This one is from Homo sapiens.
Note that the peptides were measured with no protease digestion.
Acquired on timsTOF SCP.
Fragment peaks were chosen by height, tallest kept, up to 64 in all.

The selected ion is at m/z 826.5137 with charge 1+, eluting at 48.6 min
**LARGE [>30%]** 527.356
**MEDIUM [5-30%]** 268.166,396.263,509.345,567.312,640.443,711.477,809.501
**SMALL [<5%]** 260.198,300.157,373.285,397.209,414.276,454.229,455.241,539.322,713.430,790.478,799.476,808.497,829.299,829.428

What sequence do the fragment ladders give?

Precursor m/z = 826.5137, charge = 1+, neutral mass = 825.506 Da.

y series, C-terminal residue first, counted from water plus a proton (19.018):
y2 260.198: +241.180 = a gap (could be K + L/I, in either order)
y3 373.285: +113.087 = L/I
y5 527.356: +154.071 = a gap (could be G + P, in either order)
y6 640.443: +113.087 = L/I
y7 711.477: +71.034 = A
Remainder from the last y ion to MH+: 115.04 = D

b ions, from the N-terminus, starting at a proton (1.007):
b 300.157: +299.150 = a gap (could be L/I + W, in either order)
b 397.209: +97.052 = P
b 454.229: +57.020 = G
b 567.312: +113.083 = L/I
Final b -> MH+ less water: 241.19 = a gap (could be K + L/I, in either order)

That gives DALPGL{241.180}; these steps do not settle the rest. Mass does not tell L from I, so L stands for either.

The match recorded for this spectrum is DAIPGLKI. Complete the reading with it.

- KI: calculated 241.179, observed 241.180
Total: 825.496 Da calculated, 825.506 Da from the precursor.

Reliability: 99%
Fragment assignments:
y2 260.198
internal IPG 268.166
b3 300.157
y3 373.285
internal PGLK 396.263
b4 397.209
b5 454.229
y5 527.356
a6 539.322
b6 567.312
y6 640.443
y7 711.477
parent-H2O 808.497